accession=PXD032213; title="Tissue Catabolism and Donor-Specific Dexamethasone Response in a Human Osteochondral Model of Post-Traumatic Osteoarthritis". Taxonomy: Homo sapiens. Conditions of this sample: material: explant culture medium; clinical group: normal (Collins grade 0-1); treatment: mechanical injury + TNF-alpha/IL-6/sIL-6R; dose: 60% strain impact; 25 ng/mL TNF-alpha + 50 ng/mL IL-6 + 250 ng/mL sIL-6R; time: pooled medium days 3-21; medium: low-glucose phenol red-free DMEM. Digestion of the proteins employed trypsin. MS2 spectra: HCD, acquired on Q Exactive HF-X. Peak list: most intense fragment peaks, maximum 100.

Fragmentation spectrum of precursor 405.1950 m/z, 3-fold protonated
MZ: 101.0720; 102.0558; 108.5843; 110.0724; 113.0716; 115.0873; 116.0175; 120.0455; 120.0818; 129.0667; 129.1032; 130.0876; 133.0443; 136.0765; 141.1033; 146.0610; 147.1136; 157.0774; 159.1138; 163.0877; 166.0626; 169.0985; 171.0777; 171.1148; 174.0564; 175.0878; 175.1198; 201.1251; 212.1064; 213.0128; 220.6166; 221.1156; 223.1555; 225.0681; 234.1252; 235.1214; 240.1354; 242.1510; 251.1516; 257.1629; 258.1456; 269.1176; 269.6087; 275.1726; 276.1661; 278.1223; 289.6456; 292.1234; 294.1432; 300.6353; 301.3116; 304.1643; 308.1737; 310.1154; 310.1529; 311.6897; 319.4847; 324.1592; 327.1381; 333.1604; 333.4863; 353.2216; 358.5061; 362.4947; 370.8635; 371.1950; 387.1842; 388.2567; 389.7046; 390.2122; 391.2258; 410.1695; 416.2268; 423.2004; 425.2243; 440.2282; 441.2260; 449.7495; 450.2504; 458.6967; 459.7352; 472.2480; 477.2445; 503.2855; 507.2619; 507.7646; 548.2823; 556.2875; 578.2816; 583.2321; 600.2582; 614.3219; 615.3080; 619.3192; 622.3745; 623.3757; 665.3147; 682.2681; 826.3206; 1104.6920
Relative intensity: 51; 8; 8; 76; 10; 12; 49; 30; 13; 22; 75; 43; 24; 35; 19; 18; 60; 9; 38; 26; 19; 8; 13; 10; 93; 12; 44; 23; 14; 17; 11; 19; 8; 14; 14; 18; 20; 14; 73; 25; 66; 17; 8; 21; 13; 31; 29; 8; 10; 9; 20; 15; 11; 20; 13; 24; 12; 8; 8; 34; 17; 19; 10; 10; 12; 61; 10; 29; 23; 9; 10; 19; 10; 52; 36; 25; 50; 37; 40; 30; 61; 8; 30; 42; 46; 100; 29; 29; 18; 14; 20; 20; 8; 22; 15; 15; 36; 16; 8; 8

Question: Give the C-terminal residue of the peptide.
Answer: Lysine, written K.

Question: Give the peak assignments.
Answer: immonium Q (101.0720); immonium H (110.0724); y1-H2O (129.1032); y1-NH3 (130.0876); immonium C(cam) (133.0443); y1 (147.1136); b4^2 (212.1064); a2 (223.1555); b2 (251.1516); y2-H2O (257.1629); y2-NH3 (258.1456); y2 (275.1726); b5^2 (292.1234); b3 (308.1737); internal HGD (310.1154); y6-H2O^2 (387.1842); y3 (388.2567); b4 (423.2004); y4 (503.2855); b5 (583.2321); y5-NH3 (614.3219); b7 (826.3206)

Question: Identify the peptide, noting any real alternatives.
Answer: LHGDC[Carbamidomethyl]QDLQK
Reliability: near certain

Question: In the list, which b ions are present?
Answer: b2, b3, b4, b5 and b7.

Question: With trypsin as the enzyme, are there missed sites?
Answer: Missed sites: 0.